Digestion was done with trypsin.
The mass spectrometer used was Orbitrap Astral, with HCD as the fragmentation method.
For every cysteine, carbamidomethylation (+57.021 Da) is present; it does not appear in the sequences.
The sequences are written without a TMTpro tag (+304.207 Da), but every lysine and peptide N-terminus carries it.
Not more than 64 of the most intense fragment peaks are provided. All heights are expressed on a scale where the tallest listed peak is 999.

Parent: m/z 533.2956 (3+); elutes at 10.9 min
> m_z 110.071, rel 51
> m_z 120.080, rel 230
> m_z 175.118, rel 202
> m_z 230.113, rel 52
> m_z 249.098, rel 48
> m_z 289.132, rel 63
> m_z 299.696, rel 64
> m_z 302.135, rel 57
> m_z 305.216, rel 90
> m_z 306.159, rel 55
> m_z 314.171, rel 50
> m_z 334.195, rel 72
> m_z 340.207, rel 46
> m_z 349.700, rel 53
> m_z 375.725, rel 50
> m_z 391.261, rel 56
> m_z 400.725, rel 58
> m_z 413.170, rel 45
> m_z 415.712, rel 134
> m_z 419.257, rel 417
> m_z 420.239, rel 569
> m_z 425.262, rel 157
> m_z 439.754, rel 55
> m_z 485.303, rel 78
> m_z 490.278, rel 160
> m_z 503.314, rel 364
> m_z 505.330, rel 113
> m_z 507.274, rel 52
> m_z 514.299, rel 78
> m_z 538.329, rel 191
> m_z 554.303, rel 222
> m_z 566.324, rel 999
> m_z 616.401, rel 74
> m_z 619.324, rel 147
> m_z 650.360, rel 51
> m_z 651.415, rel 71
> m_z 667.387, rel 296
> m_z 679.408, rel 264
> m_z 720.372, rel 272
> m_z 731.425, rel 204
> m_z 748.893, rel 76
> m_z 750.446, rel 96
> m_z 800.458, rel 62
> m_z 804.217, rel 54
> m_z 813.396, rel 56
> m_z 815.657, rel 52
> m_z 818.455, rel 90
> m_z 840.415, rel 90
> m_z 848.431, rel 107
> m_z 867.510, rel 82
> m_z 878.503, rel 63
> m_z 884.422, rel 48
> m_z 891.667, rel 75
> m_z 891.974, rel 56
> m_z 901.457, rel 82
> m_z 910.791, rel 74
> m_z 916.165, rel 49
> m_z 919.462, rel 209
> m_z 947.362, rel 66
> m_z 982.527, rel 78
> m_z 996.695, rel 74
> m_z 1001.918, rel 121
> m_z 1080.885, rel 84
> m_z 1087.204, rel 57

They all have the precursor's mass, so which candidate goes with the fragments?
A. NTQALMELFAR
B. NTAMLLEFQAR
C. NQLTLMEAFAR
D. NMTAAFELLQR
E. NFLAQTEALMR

E, sequence NFLAQTEALMR. In terms of matched b and y ions, the counts are 2 for A, 2 for B, 2 for C, 2 for D and 12 for E.

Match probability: 99%
Fragment matches:
120.080  immonium F
175.118  y_1
230.113  internal QT
289.132  y_2-NH3
302.135  internal TEA
305.216  cleaved tag
306.159  y_2
314.171  internal EAL
391.261  a_1
415.712  y_7-H2O^2+
419.257  b_1
490.278  y_4
538.329  a_2
566.324  b_2
619.324  y_5
651.415  a_3
679.408  b_3
720.372  y_6
750.446  b_4
848.431  y_7
878.503  b_5
901.457  y_8-H2O
919.462  y_8